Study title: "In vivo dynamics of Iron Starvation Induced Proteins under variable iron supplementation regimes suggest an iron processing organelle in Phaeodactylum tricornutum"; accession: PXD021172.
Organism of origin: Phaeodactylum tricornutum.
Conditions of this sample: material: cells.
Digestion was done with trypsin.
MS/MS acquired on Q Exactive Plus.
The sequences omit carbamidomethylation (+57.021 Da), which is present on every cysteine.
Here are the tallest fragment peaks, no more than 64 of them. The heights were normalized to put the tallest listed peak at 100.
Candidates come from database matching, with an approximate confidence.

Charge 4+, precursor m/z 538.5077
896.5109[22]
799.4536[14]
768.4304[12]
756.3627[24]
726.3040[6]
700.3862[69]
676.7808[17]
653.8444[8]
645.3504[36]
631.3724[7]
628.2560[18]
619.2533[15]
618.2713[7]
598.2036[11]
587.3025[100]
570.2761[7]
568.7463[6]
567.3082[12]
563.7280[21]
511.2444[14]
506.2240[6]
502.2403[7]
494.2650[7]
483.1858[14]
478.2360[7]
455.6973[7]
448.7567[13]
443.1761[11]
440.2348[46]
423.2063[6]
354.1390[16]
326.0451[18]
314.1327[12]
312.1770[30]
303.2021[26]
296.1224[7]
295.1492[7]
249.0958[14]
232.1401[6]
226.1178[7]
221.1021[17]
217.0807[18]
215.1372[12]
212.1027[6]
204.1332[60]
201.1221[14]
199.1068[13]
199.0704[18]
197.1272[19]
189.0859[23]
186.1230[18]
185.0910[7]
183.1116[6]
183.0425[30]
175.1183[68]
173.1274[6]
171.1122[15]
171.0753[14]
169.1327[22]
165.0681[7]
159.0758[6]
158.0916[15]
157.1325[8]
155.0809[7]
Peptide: SEHEDKSPTDEPVLFQHR - very strong
Mods: none
Precursor mass error: -0.5 ppm
Bonds covered: 15 of 17
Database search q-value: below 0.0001
Source protein: PUA domain-containing protein (PTTT1_LOCUS36741, A0A8J9SBD1)
Protein positions: 67-84
Ions assigned:
ion	m/z
y1+	175.12
y2+	312.18
y3+	440.23
y4+	587.30
y5+	700.39
y6+	799.45
y7+	896.51
y7++	448.76
b2+	217.08
b3+	354.14
b4+	483.19
b5+	598.20
b6+	726.30
b8++	455.70
b9++	506.22
b10++	563.73
b11++	628.26
b12++	676.78
y1-NH3+	158.09
y2-NH3+	295.15
y3-NH3+	423.21
y4-NH3+	570.28
b2-H2O+	199.07
b11-H2O++	619.25
a2+	189.09
int PV-CO	169.13
int PT-CO	171.11
int SP	185.09
int PV	197.13
int PT	199.11
int PTD-H2O	296.12
int PTD	314.13
int PTDE	443.18